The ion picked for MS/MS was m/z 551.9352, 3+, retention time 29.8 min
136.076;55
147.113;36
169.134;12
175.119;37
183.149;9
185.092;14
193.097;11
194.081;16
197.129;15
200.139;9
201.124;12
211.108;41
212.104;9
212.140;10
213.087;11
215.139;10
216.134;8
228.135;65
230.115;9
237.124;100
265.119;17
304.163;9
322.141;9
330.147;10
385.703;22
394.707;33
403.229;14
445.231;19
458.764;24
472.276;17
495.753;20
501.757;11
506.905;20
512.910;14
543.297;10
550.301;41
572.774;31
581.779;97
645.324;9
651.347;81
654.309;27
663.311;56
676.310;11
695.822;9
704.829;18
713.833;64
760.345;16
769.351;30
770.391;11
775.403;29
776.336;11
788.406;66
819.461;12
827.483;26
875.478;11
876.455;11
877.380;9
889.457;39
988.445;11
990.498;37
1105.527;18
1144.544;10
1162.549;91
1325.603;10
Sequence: VQTYGDTTHTFVER (99%)
Mods: none
Monoisotopic mass: 1652.7794 Da
Precursor mass error: +2.6 ppm
Explained intensity: 73%
Cleavages seen: 12 of 13
Precursor neutral mass: 1652.784 Da
Annotated peaks: 136.076 -> imm(Y); 175.119 -> y1; 200.139 -> a2; 211.108 -> b2-NH3; 212.104 -> int QT-H2O; 228.135 -> b2; 230.115 -> int QT; 237.124 -> int TY-CO; 265.119 -> int TY; 304.163 -> y2; 322.141 -> int TYG; 385.703 -> y6-H2O++; 394.707 -> y6++; 403.229 -> y3; 445.231 -> y7++; 495.753 -> y8++; 550.301 -> y4; 572.774 -> y10-H2O++; 581.779 -> y10++; 651.347 -> y5; 654.309 -> y11-H2O++; 663.311 -> y11++; 704.829 -> y12-H2O++; 713.833 -> y12++; 769.351 -> y13-NH3++; 770.391 -> y6-H2O; 788.406 -> y6; 889.457 -> y7; 990.498 -> y8; 1105.527 -> y9; 1144.544 -> y10-H2O; 1162.549 -> y10; 1325.603 -> y11

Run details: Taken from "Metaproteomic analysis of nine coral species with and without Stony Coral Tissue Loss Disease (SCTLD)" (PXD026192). The sample: organism: Pseudodiploria strigosa; material: coral nubbin (tissue with skeleton). The enzyme used for digestion was trypsin. MS/MS acquired on Orbitrap Fusion Lumos.